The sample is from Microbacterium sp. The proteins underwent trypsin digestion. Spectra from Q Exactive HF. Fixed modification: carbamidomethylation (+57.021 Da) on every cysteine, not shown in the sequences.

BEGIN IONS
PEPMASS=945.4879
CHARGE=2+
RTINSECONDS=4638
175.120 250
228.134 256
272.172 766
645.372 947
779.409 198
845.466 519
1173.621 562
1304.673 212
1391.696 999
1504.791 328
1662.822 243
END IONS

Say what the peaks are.
  1391.696 y12
  645.372 y5
  272.172 y2
  1173.621 y10
  845.466 y7
  1504.791 y13
  228.134 b2
  175.120 y1
  1662.822 y15
  1304.673 y11
  779.409 y14-H2O^2+

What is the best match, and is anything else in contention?
VQSAISMTQVAEPYIPR (probable)

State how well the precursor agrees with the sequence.
The calculated m/z comes out at 945.4931, for an error of -5.5 ppm.